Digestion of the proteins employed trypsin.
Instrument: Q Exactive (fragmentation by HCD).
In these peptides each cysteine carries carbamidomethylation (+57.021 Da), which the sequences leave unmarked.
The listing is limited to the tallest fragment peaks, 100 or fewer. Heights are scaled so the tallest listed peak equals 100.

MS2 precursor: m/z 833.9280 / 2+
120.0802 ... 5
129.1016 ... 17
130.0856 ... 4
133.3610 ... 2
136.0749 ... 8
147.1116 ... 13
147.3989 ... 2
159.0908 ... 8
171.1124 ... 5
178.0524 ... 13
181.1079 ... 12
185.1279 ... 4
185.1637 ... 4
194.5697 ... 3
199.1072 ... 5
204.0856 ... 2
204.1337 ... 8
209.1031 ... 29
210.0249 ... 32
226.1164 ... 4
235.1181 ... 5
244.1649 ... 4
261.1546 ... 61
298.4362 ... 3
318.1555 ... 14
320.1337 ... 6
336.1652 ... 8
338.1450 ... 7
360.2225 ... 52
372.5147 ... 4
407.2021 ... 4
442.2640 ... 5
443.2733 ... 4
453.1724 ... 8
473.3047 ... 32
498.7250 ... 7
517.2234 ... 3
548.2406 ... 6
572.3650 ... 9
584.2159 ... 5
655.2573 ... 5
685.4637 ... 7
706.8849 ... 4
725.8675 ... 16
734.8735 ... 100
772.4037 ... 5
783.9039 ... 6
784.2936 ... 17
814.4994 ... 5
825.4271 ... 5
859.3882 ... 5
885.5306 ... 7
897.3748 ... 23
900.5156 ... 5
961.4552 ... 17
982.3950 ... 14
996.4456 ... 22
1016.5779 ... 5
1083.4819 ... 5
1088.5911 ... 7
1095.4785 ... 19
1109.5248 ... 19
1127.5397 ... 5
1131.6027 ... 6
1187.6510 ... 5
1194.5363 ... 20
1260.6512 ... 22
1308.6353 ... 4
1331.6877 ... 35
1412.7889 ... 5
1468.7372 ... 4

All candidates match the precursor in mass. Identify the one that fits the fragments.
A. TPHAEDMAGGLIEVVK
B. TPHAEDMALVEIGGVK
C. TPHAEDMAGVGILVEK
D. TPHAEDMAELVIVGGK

TPHAEDMAELVIVGGK, listed as D. Matches (b and y ions) = 13 for A, 16 for B, 13 for C and 22 for D.

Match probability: 99%
Annotated peaks: 734.8735 y14^2 | 261.1546 y3 | 360.2225 y4 | 1331.6877 y13 | 473.3047 y5 | 209.1031 int(HA) | 1260.6512 y12 | 1194.5363 b11 | 1095.4785 b10 | 129.1016 y1-H2O | 725.8675 y14-H2O^2 | 982.3950 b9 | 318.1555 b3-H2O | 147.1116 y1 | 181.1079 int(HA-CO) | 204.1337 y2 | 453.1724 int(HAED) | 336.1652 b3 | 685.4637 y7 | 885.5306 y9 | 338.1450 int(HAE) | 1131.6027 y11 | 320.1337 int(HAE-H2O) | 548.2406 b10^2 | 1016.5779 y10 | 199.1072 b2 | 235.1181 int(PH) | 171.1124 a2 | 814.4994 y8 | 1468.7372 y14 | 130.0856 y1-NH3 | 407.2021 b4 | 443.2733 y9^2